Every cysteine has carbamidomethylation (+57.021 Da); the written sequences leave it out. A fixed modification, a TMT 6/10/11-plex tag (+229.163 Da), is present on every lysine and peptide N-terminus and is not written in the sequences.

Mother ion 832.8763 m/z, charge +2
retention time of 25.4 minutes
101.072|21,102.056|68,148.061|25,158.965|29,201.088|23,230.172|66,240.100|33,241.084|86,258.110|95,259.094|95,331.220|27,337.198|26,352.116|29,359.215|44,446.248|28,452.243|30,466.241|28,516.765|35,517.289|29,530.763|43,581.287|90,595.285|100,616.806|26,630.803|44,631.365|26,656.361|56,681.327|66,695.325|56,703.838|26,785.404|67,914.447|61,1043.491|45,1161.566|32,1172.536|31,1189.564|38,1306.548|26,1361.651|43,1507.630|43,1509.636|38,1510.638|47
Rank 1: ESAREEEEAEQE
Est. probability: 0.99
PTMs: only the fixed ones | Monoisotopic mass: 1663.7376 Da | Precursor error: +0.3 ppm | Cleavages seen: 9 of 11 | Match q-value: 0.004 | Organism: Homo sapiens | Neutral mass: 1663.738 Da | Order taken from the database: R4-E6
Labelled peaks: 101.07 -> imm(Q); 102.06 -> imm(E); 148.06 -> y1; 201.09 -> internal-EA; 230.17 -> intact tag; 258.11 -> y2-H2O; 259.09 -> y2-NH3; 331.22 -> a1; 359.22 -> b1; 446.25 -> b2; 466.24 -> b6++; 517.29 -> b3; 530.76 -> b7++; 595.29 -> b8++; 630.80 -> b9++; 656.36 -> b4-NH3; 695.33 -> b10++; 785.40 -> b5-NH3; 914.45 -> b6-NH3; 1043.49 -> b7-NH3; 1161.57 -> a8; 1172.54 -> b8-NH3; 1189.56 -> b8; 1306.55 -> y11

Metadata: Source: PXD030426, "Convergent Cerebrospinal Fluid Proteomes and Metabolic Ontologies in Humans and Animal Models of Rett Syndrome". The study covers Homo sapiens and Rattus norvegicus. Proteolysis was carried out with trypsin. Acquisition: HCD on Orbitrap Fusion Lumos.